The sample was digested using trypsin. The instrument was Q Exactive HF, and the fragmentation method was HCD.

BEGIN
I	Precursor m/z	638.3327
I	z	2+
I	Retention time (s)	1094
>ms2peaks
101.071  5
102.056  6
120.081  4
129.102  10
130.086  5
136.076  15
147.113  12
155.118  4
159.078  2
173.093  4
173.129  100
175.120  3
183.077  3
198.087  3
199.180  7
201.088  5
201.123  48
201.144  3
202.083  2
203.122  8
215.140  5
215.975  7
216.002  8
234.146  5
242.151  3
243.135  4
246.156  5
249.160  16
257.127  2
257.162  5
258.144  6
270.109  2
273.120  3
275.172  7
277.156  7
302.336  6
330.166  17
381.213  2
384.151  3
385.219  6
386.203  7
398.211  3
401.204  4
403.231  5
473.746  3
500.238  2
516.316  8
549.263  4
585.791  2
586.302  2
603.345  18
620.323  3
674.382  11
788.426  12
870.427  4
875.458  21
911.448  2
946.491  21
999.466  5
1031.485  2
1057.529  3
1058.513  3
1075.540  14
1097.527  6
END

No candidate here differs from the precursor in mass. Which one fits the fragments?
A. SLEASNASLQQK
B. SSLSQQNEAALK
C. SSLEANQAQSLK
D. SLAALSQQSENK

Best fit: A

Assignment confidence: confident
Identified fragments: 147.11 (y1), 275.17 (y2), 403.23 (y3), 516.32 (y4), 603.35 (y5), 674.38 (y6), 788.43 (y7), 875.46 (y8), 946.49 (y9), 473.75 (y9++), 1075.54 (y10), 201.12 (b2), 330.17 (b3), 401.20 (b4), 129.10 (y1-H2O), 130.09 (y1-NH3), 257.16 (y2-H2O), 258.14 (y2-NH3), 385.22 (y3-H2O), 386.20 (y3-NH3), 1057.53 (y10-H2O), 1058.51 (y10-NH3), 586.30 (y11-NH3++), 173.13 (a2), 159.08 (internal AS), 173.09 (internal EA-CO), 183.08 (internal EA-H2O), 201.09 (internal EA), 202.08 (internal SN), 215.14 (internal LE-CO), 242.15 (internal LQ), 243.14 (internal LE), 273.12 (internal ASN), 101.07 (Q immonium), 102.06 (E immonium)